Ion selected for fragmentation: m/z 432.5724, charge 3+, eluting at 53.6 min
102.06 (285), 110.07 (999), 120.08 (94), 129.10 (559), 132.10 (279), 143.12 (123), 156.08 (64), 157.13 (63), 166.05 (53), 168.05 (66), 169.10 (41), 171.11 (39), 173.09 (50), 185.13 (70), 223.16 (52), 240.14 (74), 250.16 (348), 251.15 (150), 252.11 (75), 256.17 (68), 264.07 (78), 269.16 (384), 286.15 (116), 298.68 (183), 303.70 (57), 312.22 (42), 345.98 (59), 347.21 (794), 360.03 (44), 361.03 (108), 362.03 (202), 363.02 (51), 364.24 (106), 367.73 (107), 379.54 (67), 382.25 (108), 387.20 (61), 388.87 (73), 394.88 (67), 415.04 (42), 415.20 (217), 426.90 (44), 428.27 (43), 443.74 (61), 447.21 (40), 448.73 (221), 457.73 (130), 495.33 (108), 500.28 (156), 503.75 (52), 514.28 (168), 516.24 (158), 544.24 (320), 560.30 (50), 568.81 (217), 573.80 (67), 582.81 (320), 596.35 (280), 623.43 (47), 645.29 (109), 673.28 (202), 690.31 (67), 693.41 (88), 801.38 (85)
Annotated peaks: y1+ at 132.10, y2+ at 269.16, y3+ at 382.25, y4+ at 495.33, y5+ at 623.43, y5++ at 312.22, b2+ at 286.15, b3+ at 415.20, b4+ at 544.24, b5+ at 673.28, b6+ at 801.38, b7++ at 457.73, b8++ at 514.28, b9++ at 582.81, y2-H2O+ at 251.15, y3-H2O+ at 364.24, y5-NH3++ at 303.70, y6-H2O++ at 367.73, b7-H2O++ at 448.73, b9-H2O++ at 573.80, a3+ at 387.20, a4+ at 516.24, a5+ at 645.29, parent-NH3+++ at 426.90, imm E at 102.06, imm H at 110.07
Possible peptides:
#1 REEEEKLLHL, 99%
PTMs: none
Molecular formula: C56H94N16O19
Calculated monoisotopic mass: 1294.6881 Da
Precursor mass error: +5.6 ppm
Intensity explained: 51%
Backbone bonds with an ion: 8 of 9
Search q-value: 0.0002
Source protein: Cell division cycle 5-like protein (CDC5L, Q99459)
Residues: 65-74
Residues the ladder does not order: R1-E2

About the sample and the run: Material from Homo sapiens was analysed. The sample: strain: HAP1; material: cultured cells; extract: HLA class I immunopeptides (W6/32 immunoprecipitation). Peptides analyzed as is, no protease digest. Precursors were fragmented using HCD; instrument: Q Exactive HF.